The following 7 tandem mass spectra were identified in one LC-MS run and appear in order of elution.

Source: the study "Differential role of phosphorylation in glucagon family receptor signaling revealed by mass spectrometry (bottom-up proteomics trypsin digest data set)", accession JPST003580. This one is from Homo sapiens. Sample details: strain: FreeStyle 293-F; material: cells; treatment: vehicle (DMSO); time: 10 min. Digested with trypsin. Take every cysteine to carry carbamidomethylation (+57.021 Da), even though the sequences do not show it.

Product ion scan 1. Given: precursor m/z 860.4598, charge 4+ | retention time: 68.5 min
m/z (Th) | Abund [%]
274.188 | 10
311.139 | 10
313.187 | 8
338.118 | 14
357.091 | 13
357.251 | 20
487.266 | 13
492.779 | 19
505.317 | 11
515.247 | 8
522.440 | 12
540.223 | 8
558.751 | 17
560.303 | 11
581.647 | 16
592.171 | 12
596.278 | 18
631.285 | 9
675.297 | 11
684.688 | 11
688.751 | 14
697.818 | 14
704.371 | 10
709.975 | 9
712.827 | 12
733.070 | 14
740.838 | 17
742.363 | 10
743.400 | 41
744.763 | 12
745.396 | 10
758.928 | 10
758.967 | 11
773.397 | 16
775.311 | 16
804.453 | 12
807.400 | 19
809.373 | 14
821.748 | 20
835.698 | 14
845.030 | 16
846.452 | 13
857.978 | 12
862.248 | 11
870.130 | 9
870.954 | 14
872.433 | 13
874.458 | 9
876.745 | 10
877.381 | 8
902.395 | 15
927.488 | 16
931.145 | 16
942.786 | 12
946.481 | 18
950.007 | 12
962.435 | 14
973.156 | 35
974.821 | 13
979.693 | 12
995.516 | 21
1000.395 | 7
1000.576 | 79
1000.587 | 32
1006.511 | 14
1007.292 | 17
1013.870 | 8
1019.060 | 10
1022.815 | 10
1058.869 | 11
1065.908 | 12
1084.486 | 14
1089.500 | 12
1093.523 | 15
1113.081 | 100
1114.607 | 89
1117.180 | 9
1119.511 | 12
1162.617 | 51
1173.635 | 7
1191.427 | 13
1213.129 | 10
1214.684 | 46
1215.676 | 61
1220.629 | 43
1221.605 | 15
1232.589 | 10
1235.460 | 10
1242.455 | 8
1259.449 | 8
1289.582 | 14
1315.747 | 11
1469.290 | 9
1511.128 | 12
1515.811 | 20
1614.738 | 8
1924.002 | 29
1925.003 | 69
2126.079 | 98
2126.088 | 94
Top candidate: NLIDRETGMRLLEAQIASGGVVDPVNSVFLPK (90%)
Protein match: Desmoplakin (DSP, P15924)
Measured neutral mass: 3437.810 Da
Annotated peaks:
* 313.187 = int. AQI
* 357.251 = y3
* 804.453 = y7
* 870.954 = b15^2
* 927.488 = b16^2
* 1000.587 = y9
* 1006.511 = b18^2
* 1065.908 = b30^3
* 1113.081 = b21^2
* 1162.617 = b22^2
* 1214.684 = y11
* 1925.003 = b17
* 2126.088 = b20

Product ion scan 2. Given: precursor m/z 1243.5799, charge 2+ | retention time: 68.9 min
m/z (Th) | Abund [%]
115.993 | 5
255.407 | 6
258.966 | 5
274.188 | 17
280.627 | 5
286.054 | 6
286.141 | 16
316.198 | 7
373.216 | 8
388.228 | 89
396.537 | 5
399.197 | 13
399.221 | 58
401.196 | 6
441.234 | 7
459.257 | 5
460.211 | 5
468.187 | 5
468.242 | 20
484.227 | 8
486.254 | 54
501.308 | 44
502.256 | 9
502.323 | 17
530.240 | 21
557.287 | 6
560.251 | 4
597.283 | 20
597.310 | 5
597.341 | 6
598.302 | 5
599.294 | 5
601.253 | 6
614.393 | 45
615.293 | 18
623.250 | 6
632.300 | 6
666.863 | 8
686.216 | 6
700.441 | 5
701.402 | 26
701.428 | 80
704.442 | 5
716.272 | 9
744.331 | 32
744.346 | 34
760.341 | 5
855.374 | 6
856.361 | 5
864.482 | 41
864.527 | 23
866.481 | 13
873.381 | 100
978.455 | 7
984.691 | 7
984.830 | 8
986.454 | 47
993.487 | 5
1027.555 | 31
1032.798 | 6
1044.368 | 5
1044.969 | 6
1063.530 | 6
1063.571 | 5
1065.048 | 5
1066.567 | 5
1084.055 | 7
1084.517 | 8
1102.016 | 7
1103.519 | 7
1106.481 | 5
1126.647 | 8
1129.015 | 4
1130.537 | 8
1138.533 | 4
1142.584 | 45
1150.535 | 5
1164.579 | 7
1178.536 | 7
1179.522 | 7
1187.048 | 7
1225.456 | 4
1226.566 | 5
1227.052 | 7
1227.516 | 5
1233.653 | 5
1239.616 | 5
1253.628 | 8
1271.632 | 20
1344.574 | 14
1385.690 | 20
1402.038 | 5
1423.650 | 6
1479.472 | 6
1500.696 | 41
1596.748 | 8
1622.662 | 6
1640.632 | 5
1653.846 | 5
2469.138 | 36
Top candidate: (ac)-ATALSEEELDNEDYYSLLNVR (99%)
Protein match: DnaJ homolog subfamily C member 11 (DNAJC11, Q9NVH1)
Measured neutral mass: 2485.145 Da
Annotated peaks:
* 274.188 = y2
* 286.141 = b3
* 388.228 = y3
* 399.221 = b4
* 468.242 = b5-H2O
* 486.254 = b5
* 501.308 = y4
* 597.283 = b6-H2O
* 614.393 = y5
* 615.293 = b6
* 701.428 = y6
* 744.346 = b7
* 855.374 = b8-H2O
* 864.482 = y7
* 873.381 = b8
* 986.454 = b9
* 1027.555 = y8
* 1142.584 = y9
* 1178.536 = y20-NH3^2
* 1187.048 = y20^2
* 1253.628 = y10-H2O
* 1271.632 = y10
* 1344.574 = b12
* 1385.690 = y11
* 1500.696 = y12
* 1596.748 = y13-NH3
* 1622.662 = b14

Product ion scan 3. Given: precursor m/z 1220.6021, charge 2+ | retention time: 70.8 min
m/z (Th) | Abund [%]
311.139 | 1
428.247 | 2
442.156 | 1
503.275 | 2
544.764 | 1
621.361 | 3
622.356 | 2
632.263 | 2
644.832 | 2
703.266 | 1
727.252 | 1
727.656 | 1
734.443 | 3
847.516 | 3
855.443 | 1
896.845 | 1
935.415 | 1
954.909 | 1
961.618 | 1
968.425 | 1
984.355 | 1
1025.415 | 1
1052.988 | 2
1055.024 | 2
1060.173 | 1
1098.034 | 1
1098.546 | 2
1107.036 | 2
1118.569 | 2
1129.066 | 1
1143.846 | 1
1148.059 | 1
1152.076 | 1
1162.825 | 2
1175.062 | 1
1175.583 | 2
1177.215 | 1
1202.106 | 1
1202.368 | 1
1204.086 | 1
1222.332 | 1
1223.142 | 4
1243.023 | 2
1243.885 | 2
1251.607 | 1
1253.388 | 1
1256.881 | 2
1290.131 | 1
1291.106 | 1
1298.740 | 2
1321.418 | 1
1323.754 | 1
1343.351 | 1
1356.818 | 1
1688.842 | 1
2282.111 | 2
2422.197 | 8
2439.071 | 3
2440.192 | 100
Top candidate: ASSSGNQESSGQSCIILLFDVIK (90%)
Protein match: Fanconi anemia group D2 protein (FANCD2, Q9BXW9)
Measured neutral mass: 2439.190 Da
Annotated peaks:
* 621.361 = y5
* 632.263 = b7
* 734.443 = y6
* 847.516 = y7
* 1098.034 = y20^2
* 2282.111 = y21
* 2440.192 = prec

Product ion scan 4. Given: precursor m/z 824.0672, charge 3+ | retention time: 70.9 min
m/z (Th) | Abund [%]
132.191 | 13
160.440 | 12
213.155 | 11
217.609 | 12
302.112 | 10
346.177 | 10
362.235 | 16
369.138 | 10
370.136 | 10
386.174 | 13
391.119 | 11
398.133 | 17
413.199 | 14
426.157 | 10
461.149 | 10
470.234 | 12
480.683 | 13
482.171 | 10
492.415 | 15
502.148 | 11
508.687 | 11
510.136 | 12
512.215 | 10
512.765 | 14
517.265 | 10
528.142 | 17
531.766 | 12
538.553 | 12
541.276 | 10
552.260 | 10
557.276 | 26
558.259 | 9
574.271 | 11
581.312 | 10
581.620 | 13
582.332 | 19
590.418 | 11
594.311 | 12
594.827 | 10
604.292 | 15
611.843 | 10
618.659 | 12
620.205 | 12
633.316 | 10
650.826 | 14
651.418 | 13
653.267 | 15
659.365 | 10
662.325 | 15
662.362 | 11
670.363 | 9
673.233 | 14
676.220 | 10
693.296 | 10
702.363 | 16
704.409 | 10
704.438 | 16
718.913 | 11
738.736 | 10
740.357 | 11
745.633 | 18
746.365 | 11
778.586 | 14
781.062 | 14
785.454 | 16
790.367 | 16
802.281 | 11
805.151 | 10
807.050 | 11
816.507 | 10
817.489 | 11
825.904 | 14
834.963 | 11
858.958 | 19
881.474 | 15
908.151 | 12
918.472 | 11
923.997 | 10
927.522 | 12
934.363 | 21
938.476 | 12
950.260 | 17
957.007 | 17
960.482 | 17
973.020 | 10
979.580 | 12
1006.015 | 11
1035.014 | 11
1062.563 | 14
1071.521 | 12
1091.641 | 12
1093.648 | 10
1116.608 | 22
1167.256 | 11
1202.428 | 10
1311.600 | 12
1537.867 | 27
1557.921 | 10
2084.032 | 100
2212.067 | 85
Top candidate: EQEGNDEMTLTMQFLLDISKK (99%)
Protein match: NACHT, LRR and PYD domains-containing protein 10 (NLRP10, Q86W26)
Measured neutral mass: 2469.180 Da
Annotated peaks:
* 362.235 = y3
* 369.138 = b3-H2O
* 426.157 = b4-H2O
* 611.843 = y10^2
* 662.362 = y11^2
* 673.233 = b6
* 718.913 = y12^2
* 802.281 = b7
* 816.507 = y7
* 834.963 = y14^2
* 957.007 = y16^2
* 1091.641 = y9
* 1537.867 = y13
* 2084.032 = y18

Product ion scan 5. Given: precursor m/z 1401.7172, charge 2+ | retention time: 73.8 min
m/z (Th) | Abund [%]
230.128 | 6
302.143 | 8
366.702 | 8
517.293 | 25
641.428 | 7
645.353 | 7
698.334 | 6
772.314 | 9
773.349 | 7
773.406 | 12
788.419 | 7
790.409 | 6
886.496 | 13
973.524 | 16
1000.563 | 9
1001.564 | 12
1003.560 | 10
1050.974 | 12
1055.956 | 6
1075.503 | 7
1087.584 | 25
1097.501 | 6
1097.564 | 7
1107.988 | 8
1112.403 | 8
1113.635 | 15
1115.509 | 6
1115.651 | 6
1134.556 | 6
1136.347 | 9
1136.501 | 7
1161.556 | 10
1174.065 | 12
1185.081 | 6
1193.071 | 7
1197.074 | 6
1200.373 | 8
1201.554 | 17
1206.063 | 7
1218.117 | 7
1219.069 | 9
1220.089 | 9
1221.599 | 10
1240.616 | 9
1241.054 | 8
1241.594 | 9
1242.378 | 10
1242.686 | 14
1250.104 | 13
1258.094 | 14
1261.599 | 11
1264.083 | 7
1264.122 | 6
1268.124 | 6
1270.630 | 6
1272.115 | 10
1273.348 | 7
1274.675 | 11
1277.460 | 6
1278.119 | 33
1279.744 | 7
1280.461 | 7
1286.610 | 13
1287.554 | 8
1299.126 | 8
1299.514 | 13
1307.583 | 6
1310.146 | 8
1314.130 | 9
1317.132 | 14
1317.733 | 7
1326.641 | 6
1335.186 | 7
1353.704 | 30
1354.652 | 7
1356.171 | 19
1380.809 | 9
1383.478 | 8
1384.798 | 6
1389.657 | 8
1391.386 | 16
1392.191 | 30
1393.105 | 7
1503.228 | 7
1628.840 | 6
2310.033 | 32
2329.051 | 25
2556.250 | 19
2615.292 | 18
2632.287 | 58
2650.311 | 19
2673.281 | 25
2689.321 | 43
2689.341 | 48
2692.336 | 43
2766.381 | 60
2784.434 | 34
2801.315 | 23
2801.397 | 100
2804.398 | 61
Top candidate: TTTEELLVLLEEGTWNSIQQQEIK (90%)
Protein match: Spatacsin (SPG11, Q96JI7)
Measured neutral mass: 2801.420 Da
Annotated peaks:
* 517.293 = y4
* 645.353 = y5
* 773.406 = y6
* 788.419 = b7
* 886.496 = y7
* 973.524 = y8
* 1000.563 = b9
* 1001.564 = b9 M+1
* 1087.584 = y9
* 1113.635 = b10
* 1242.686 = b11
* 1353.704 = b12-H2O

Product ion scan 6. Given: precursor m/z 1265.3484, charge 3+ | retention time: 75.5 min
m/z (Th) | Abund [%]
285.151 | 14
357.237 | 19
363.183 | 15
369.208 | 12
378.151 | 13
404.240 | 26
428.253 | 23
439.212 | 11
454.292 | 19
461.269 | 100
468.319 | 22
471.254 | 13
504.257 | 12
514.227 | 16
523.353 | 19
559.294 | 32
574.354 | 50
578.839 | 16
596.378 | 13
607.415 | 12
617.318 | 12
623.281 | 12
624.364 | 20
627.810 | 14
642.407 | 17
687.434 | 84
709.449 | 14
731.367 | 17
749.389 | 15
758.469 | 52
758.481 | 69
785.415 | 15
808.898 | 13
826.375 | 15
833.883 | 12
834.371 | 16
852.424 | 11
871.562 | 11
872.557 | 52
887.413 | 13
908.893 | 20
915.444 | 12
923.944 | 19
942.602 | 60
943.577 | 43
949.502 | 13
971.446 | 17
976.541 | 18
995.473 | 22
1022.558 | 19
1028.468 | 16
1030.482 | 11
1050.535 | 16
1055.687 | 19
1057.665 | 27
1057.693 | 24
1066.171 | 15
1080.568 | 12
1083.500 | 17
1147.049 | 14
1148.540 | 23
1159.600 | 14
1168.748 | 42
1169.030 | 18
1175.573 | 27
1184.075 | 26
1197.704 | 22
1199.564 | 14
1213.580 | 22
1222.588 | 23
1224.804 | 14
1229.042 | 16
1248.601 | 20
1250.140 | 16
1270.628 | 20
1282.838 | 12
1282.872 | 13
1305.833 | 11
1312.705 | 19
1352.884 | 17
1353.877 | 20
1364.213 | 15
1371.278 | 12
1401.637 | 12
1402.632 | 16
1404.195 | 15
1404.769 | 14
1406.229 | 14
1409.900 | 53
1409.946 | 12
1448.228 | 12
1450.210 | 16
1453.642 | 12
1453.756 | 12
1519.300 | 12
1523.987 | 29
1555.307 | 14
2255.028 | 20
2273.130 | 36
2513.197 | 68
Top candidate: EVAKMYSSFQVMYTVGYSLSLGALLLALAILGGLSK (90%)
Protein match: Glucagon receptor (GCGR, P47871)
Measured neutral mass: 3793.023 Da
Annotated peaks:
* 428.253 = b4
* 461.269 = y5
* 559.294 = b5
* 574.354 = y6
* 687.434 = y7
* 758.481 = y8
* 871.562 = y9
* 942.602 = y10
* 1055.687 = y11
* 1168.748 = y12
* 1184.075 = b21-H2O^2
* 1248.601 = b23-NH3^2
* 1270.628 = b11
* 1352.884 = y14
* 1353.877 = y14 M+1
* 1401.637 = b12
* 1402.632 = b12 M+1
* 1409.900 = y15
* 1453.756 = b27-NH3^2
* 2255.028 = b20-NH3
* 2513.197 = b23

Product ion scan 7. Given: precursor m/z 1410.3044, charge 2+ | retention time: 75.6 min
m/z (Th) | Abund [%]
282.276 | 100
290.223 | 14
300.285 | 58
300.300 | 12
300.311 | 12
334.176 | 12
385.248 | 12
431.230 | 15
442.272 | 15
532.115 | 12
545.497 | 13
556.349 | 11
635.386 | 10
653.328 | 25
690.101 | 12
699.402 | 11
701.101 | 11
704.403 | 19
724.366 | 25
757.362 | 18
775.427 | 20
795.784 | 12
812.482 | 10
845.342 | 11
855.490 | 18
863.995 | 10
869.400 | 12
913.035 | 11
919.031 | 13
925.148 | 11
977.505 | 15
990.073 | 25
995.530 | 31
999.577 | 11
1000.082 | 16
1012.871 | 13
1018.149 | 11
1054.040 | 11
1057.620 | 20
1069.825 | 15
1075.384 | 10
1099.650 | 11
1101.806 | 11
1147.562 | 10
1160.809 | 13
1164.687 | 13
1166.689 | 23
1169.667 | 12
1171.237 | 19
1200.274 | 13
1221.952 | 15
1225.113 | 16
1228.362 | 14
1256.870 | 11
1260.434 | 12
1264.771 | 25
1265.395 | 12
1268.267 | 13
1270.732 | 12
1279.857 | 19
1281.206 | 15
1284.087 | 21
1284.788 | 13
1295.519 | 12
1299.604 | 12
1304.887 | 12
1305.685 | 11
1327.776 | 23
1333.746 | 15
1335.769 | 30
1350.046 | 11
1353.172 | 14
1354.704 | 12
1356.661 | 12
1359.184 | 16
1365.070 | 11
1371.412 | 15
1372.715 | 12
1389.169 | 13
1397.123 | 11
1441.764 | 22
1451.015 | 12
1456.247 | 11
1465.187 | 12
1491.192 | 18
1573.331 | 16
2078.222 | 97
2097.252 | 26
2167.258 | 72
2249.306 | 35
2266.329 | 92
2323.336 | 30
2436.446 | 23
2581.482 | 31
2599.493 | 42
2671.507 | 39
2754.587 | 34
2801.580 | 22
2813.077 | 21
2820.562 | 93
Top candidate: SQAPLLRWVLTLSFLVATVAVGLYAM (90%)
Protein match: Heme oxygenase 1 (HMOX1, P09601)
Measured neutral mass: 2818.594 Da
Annotated peaks:
* 334.176 = int. GLY
* 653.328 = y6
* 724.366 = y7
* 913.035 = b16^2
* 977.505 = y10-H2O
* 990.073 = b18-H2O^2
* 995.530 = y10
* 1164.687 = b10
* 1335.769 = b25^2
* 1441.764 = y14
* 2078.222 = b19-H2O
* 2167.258 = b20
* 2249.306 = b21-NH3
* 2266.329 = b21
* 2323.336 = b22
* 2436.446 = b23
* 2581.482 = b24-H2O
* 2599.493 = b24